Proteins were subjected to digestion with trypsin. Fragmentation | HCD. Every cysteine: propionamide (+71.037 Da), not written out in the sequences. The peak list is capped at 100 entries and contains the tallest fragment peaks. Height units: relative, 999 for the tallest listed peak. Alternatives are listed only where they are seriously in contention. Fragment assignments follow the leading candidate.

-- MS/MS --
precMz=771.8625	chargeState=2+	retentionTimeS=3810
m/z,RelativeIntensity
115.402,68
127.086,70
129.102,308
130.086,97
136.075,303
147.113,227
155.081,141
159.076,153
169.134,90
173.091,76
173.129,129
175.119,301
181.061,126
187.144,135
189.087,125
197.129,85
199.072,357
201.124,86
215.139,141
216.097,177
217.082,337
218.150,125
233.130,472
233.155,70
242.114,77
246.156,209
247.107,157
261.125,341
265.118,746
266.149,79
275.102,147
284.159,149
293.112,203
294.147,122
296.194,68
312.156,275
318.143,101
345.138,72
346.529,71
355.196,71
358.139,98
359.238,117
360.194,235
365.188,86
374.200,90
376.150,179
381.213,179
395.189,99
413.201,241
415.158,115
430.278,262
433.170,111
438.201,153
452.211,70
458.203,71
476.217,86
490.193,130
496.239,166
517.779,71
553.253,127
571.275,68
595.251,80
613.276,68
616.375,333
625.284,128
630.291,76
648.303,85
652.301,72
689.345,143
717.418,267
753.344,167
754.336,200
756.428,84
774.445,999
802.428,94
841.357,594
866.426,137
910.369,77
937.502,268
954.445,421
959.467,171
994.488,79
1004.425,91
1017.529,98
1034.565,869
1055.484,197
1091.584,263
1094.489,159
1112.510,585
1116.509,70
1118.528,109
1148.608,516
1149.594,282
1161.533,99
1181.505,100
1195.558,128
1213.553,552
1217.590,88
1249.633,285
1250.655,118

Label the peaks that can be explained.
147.113 (y1); 218.150 (y2); 381.213 (y3); 496.239 (y4); 625.284 (y5); 841.357 (y7); 954.445 (y8); 1055.484 (y9); 1112.510 (y10); 1213.553 (y11); 217.082 (b2); 129.102 (y1-H2O); 130.086 (y1-NH3); 201.124 (y2-NH3); 1094.489 (y10-H2O); 1195.558 (y11-H2O); 199.072 (b2-H2O); 312.156 (b3-H2O); 413.201 (b4-H2O); 571.275 (b6-H2O); 189.087 (a2); 136.075 (imm. Y)

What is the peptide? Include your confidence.
ESLTGTLSEEDYAK (very strong, 99%)

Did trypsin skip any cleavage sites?
No, none.

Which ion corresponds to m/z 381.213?
m/z 381.213 is labelled y3, which refers to the last 3 residues (YAK), charge 1+.

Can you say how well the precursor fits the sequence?
m/z calculated: 771.8621. Resulting error: +0.5 ppm.